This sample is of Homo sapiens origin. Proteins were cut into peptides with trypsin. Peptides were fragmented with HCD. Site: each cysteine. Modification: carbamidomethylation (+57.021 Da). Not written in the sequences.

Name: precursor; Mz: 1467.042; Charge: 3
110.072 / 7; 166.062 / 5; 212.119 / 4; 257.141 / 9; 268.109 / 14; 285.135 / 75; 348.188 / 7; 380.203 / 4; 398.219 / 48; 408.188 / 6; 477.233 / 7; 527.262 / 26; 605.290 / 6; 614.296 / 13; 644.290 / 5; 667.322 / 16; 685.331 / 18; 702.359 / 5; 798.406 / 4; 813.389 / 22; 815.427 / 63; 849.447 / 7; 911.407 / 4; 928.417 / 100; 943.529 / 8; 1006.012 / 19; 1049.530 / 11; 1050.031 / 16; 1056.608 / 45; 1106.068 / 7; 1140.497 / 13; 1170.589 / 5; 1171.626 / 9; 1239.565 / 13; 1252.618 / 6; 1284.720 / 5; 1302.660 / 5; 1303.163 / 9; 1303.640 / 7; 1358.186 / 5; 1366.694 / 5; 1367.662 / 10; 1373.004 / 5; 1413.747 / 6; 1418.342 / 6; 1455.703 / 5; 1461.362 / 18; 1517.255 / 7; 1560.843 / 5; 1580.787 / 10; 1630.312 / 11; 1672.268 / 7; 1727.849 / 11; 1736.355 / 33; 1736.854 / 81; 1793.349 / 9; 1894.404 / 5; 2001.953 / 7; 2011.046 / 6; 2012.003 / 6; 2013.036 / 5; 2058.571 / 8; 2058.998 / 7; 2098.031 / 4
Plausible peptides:
1. FHIESAQDPDVGANSVQTYELSPSEHFELDLKPLQENSK | 99%
Molecular formula: C193H292N50O68
Intensity explained: 83%
Backbone bonds with an ion: 25 of 38
Source protein: Protocadherin alpha-C2 (PCDHAC2, Q9Y5I4)
Protein positions: 167-205
Organism: Homo sapiens
Measured neutral mass: 4398.104 Da
Order not shown by the fragments: F1-H2, P9-D10, G12-Q17, T18-Y19, P23-E25, P33-L34, N37-K39
Ions assigned: 348.19 is y3+, 477.23 is y4+, 605.29 is y5+, 815.43 is y7+, 943.53 is y8+, 1056.61 is y9+, 1171.63 is y10+, 1284.72 is y11+, 1413.75 is y12+, 1560.84 is y13+, 849.45 is y14++, 1006.01 is y17++, 2098.03 is y18+, 1049.53 is y18++, 1106.07 is y19++, 1170.59 is y20++, 1302.66 is y22++, 1580.79 is y28++, 1630.31 is y29++, 1736.36 is y31++, 285.14 is b2+, 398.22 is b3+, 527.26 is b4+, 614.30 is b5+, 685.33 is b6+, 813.39 is b7+, 928.42 is b8+, 1140.50 is b10+, 1239.57 is b11+, 1672.27 is b30++, 798.41 is y7-NH3+, 1727.85 is y31-NH3++, 667.32 is b6-H2O+, 257.14 is a2+, 1461.36 is p-NH3+++, 110.07 is immonium H, 1050.03 is y18++ M+1, 1303.16 is y22++ M+1, 1736.85 is y31++ M+1